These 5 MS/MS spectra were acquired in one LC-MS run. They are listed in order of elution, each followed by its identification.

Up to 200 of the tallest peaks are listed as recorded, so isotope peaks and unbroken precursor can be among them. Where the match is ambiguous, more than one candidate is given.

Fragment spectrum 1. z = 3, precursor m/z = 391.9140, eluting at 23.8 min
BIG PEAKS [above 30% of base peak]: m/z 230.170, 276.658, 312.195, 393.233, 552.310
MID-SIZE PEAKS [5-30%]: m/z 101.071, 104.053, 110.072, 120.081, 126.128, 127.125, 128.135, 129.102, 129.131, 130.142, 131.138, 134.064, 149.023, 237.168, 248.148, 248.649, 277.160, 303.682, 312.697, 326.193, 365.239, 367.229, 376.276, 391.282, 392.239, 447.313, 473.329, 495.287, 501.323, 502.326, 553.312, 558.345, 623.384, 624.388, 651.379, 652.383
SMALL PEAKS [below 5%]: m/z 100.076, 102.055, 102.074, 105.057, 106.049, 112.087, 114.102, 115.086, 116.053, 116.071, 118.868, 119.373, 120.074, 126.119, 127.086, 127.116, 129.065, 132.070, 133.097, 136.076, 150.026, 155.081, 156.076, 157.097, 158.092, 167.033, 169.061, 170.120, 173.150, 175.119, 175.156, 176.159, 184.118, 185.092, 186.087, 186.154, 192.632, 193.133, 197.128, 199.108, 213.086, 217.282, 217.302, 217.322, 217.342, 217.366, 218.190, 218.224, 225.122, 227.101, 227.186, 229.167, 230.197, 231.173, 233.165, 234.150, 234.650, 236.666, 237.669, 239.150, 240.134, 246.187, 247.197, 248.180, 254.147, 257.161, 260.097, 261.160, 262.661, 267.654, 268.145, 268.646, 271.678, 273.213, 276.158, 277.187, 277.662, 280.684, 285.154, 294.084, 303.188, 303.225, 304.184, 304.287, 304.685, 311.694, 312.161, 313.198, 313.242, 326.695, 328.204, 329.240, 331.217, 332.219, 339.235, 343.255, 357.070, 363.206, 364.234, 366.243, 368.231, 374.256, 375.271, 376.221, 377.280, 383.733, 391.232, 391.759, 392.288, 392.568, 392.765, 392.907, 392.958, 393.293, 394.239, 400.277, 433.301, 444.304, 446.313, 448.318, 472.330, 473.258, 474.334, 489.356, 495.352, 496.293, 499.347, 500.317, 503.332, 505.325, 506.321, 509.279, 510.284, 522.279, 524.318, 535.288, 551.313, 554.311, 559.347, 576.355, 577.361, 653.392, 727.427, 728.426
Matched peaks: 376.276 -> y1 +K[TMT6plex], 447.313 -> y2 +A, 576.355 -> y3 +E, 331.217 -> b1 +[TMT6plex]-T, 444.304 -> b2 +L, 501.323 -> b3 +G, 558.345 -> y3-H2O, 328.204 -> y4-H2O^2, 303.225 -> a1, 473.329 -> a3, 102.055 -> imm(E), 230.170 -> intact tag, 126.119 -> reporter ion, 126.128 -> reporter ion, 127.125 -> reporter ion, 128.135 -> reporter ion, 129.131 -> reporter ion, 130.142 -> reporter ion, 131.138 -> reporter ion, 231.173 -> intact tag+i, 332.219 -> b1+i, 377.280 -> y1+i, 448.318 -> y2+i, 474.334 -> a3+i, 502.326 -> b3+i, 503.332 -> b3+2i, 559.347 -> y3-H2O+i, 577.361 -> y3+i
Possible identities:
1. [TMT6plex]-TLGPEAK[TMT6plex]: 0.90
Molecular formula: C47[13C]8H94N10[15N]2O15

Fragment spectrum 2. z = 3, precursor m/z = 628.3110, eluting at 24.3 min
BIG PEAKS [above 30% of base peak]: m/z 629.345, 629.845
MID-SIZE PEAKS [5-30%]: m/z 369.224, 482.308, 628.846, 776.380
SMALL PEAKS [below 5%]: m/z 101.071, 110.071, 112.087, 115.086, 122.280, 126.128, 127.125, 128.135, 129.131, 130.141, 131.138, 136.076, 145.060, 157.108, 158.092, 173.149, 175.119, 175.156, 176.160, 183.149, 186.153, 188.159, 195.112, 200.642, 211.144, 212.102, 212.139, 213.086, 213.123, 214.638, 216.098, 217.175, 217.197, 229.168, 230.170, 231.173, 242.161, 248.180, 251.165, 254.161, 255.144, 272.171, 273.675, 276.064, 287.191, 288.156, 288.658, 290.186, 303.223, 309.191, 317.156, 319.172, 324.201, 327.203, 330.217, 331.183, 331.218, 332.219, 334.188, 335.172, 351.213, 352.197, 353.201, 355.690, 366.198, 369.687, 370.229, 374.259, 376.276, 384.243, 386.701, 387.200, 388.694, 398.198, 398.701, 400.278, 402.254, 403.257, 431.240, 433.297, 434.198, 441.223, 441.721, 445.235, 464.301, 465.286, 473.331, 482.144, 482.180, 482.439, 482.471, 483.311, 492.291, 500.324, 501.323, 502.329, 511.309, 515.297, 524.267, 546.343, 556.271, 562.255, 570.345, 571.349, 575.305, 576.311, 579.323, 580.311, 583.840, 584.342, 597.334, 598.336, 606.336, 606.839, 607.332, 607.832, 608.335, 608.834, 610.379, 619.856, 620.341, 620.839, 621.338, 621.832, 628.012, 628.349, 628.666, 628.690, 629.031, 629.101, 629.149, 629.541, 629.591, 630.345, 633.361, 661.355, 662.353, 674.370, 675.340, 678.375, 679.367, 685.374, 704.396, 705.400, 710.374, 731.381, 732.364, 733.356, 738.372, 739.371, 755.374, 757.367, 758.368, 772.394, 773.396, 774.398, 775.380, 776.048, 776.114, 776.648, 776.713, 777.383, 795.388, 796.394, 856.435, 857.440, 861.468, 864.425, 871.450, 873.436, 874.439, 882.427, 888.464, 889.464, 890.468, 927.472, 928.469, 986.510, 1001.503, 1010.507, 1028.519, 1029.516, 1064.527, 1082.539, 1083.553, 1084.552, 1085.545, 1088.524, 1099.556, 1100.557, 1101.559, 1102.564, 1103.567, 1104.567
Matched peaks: 175.119 -> y1 +R, 319.172 -> y3 +GS, 434.198 -> y4 +D, 562.255 -> y5 +Q, 675.340 -> y6 +L, 772.394 -> y7 +P, 386.701 -> y7^2, 873.436 -> y8 +T, 1001.503 -> y9 +Q, 1088.524 -> y10 +S, 331.218 -> b1 +[TMT6plex]-T, 575.305 -> b3 +PM[Oxidation], 738.372 -> b4 +Y, 795.388 -> b5 +G, 882.427 -> b6 +S, 157.108 -> y1-H2O, 158.092 -> y1-NH3, 755.374 -> y7-NH3, 511.309 -> b3-CH4SO, 674.370 -> b4-CH4SO, 303.223 -> a1, 400.278 -> a2, 710.374 -> a4, 101.071 -> imm(Q), 112.087 -> imm(R-NH3), 136.076 -> imm(Y), 230.170 -> intact tag, 126.128 -> reporter ion, 127.125 -> reporter ion, 128.135 -> reporter ion, 129.131 -> reporter ion, 130.141 -> reporter ion, 131.138 -> reporter ion, 231.173 -> intact tag+i, 332.219 -> b1+i, 387.200 -> y7^2+i, 576.311 -> b3+i, 739.371 -> b4+i, 773.396 -> y7+i, 774.398 -> y7+2i, 796.394 -> b5+i, 874.439 -> y8+i
Possible identities:
1. [TMT6plex]-TPM[Oxidation]YGSQTPLQDGSR: 0.90
Molecular formula: C76[13C]4H128N21[15N]O28S

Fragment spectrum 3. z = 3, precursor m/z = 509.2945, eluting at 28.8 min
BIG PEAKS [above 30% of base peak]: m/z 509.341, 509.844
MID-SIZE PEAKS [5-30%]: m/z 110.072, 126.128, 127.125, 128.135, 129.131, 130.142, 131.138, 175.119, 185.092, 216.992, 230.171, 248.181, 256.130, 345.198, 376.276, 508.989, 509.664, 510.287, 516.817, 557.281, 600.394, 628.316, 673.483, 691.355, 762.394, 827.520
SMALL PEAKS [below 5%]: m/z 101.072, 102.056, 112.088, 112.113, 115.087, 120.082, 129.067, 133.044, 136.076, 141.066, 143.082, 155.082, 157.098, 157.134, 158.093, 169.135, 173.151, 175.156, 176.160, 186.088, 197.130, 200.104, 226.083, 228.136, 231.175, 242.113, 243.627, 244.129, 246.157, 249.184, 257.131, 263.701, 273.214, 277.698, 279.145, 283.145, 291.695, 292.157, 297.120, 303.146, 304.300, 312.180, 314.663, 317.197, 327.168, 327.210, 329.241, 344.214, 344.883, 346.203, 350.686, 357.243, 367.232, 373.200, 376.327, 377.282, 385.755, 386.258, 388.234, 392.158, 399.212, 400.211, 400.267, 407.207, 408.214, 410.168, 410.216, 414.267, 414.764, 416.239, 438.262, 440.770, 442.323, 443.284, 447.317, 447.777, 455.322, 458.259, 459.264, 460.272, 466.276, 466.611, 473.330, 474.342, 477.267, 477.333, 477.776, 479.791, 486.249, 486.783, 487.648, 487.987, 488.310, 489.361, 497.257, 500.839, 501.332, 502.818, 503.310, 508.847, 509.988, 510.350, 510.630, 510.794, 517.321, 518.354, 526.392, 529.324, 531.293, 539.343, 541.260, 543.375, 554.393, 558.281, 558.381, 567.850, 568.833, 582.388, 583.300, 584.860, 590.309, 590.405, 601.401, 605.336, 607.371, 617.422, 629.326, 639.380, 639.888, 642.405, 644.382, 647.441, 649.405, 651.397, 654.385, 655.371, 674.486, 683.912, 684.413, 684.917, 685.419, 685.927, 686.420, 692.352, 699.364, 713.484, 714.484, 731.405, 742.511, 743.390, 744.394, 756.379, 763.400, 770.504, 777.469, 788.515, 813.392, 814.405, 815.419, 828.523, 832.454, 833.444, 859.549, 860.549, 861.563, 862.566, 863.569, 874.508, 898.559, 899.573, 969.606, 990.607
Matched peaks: 175.119 -> y1 +R, 312.180 -> y2 +H, 399.212 -> y3 +S, 486.249 -> y4 +S, 243.627 -> y4^2, 557.281 -> y5 +A, 279.145 -> y5^2, 628.316 -> y6 +A, 314.663 -> y6^2, 699.364 -> y7 +A, 756.379 -> y8 +G, 813.392 -> y9 +G, 407.207 -> y9^2, 329.241 -> b1 +[TMT6plex]-V, 442.323 -> b2 +L, 543.375 -> b3 +T, 600.394 -> b4 +G, 713.484 -> b5 +L, 770.504 -> b6 +G, 827.520 -> b7 +G, 898.559 -> b8 +A, 969.606 -> b9 +A, 158.093 -> y1-NH3, 590.309 -> y13-H2O^2, 582.388 -> b4-H2O, 742.511 -> a6, 186.088 -> int GGA, 200.104 -> int GAA, 228.136 -> int GLG, 110.072 -> imm(H), 112.088 -> imm(R-NH3), 230.171 -> intact tag, 126.128 -> reporter ion, 127.125 -> reporter ion, 128.135 -> reporter ion, 129.131 -> reporter ion, 130.142 -> reporter ion, 131.138 -> reporter ion, 231.175 -> intact tag+i, 558.281 -> y5+i, 601.401 -> b4+i, 629.326 -> y6+i, 714.484 -> b5+i, 828.523 -> b7+i
Possible identities:
1. [TMT6plex]-VLTGLGGAAASSHR: 0.99
Molecular formula: C62[13C]4H113N20[15N]O20

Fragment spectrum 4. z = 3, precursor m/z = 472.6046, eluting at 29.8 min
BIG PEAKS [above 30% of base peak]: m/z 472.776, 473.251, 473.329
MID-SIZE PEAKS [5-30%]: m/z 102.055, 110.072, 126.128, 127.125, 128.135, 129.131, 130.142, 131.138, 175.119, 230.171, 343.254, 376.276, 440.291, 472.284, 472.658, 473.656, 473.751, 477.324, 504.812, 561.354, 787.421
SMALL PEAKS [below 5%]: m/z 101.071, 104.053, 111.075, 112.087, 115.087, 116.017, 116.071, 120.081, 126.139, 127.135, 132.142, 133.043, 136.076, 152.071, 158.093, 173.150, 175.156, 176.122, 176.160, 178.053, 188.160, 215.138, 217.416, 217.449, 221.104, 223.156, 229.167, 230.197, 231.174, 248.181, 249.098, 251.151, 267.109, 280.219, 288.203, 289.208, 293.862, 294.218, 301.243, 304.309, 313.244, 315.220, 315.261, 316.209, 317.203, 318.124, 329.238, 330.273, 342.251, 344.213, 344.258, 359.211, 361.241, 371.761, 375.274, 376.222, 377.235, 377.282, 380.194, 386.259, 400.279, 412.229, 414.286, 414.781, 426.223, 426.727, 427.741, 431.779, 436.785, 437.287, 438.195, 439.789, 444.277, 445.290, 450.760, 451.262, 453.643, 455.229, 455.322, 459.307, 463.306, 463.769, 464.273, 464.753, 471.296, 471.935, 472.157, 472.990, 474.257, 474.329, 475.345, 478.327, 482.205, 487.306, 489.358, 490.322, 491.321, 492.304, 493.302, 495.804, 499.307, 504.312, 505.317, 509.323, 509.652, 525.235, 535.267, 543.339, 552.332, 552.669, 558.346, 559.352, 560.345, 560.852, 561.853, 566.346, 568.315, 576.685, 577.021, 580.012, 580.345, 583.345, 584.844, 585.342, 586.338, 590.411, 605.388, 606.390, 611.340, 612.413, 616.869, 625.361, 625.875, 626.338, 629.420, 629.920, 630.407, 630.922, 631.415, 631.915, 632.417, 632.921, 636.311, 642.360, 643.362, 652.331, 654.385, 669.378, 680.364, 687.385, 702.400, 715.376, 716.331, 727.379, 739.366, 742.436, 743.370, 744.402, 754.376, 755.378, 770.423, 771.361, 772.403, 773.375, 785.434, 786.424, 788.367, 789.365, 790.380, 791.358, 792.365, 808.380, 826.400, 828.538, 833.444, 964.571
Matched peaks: 376.276 -> y1 +K[TMT6plex], 477.324 -> y2 +T, 590.411 -> y3 +I, 329.238 -> b1 +[TMT6plex]-V, 492.304 -> b2 +Y, 652.331 -> b3 +C[Carbamidomethyl], 739.366 -> b4 +S, 826.400 -> b5 +S, 459.307 -> y2-H2O, 808.380 -> b5-H2O, 301.243 -> a1, 133.043 -> imm(C(cam)), 136.076 -> imm(Y), 230.171 -> intact tag, 126.128 -> reporter ion, 127.125 -> reporter ion, 127.135 -> reporter ion, 128.135 -> reporter ion, 129.131 -> reporter ion, 130.142 -> reporter ion, 131.138 -> reporter ion, 132.142 -> reporter ion+i, 231.174 -> intact tag+i, 377.282 -> y1+i, 478.327 -> y2+i, 493.302 -> b2+i
Possible identities:
1. [TMT6plex]-VYC[Carbamidomethyl]SSITK[TMT6plex]: 0.90
Molecular formula: C57[13C]8H108N12[15N]2O18S

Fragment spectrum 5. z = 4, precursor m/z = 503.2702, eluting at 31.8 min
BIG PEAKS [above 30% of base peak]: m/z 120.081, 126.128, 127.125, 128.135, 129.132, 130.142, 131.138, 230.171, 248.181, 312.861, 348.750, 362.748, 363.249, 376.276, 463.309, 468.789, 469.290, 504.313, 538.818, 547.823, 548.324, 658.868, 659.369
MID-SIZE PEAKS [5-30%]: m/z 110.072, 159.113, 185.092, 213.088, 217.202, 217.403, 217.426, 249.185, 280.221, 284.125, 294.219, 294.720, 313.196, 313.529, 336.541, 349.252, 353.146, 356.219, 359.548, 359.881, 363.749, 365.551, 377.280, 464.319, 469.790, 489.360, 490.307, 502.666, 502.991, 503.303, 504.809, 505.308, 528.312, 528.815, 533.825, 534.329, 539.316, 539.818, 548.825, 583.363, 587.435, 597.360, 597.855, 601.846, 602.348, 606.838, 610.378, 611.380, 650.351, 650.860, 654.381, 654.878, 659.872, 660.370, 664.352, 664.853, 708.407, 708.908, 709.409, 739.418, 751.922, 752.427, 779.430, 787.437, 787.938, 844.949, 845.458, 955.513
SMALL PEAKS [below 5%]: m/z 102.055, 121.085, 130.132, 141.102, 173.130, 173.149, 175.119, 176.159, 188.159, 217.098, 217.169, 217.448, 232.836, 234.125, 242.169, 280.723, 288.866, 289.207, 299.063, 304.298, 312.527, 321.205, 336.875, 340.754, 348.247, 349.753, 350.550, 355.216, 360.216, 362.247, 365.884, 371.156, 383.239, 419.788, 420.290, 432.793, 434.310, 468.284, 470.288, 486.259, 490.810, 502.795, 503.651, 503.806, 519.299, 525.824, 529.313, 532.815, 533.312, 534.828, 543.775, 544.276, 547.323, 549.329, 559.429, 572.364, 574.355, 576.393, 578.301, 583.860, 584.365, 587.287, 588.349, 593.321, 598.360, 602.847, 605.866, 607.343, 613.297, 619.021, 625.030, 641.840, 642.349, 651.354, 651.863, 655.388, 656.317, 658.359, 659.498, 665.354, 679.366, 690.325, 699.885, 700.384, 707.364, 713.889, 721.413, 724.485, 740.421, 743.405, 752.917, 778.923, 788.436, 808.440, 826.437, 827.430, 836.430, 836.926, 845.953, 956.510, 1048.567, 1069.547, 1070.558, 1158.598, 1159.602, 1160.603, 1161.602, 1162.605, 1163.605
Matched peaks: 376.276 -> y1 +K[TMT6plex], 489.360 -> y2 +L, 576.393 -> y3 +S, 572.364 -> b4, 355.216 -> b5^2 +H, 486.259 -> b7^2 +FD, 543.775 -> b8^2 +D, 587.287 -> b9^2 +S, 110.072 -> imm(H), 120.081 -> imm(F), 230.171 -> intact tag, 126.128 -> reporter ion, 127.125 -> reporter ion, 128.135 -> reporter ion, 129.132 -> reporter ion, 130.132 -> reporter ion, 130.142 -> reporter ion, 131.138 -> reporter ion, 121.085 -> imm(F)+i, 377.280 -> y1+i, 544.276 -> b8^2+i
Possible identities:
1. [TMT6plex]-AISAHFDDSSSSSLK[TMT6plex]: 0.90
Molecular formula: C81[13C]8H142N20[15N]2O30

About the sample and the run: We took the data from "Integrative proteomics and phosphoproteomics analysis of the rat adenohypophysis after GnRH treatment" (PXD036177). The specimen is from Rattus norvegicus. Conditions of this sample: material: adenohypophysis; multiplexed conditions: negative control and GnRH (gonadorelin) treated. Proteins were proteolysed with trypsin. Acquisition details: instrument Q Exactive HF, fragmentation HCD.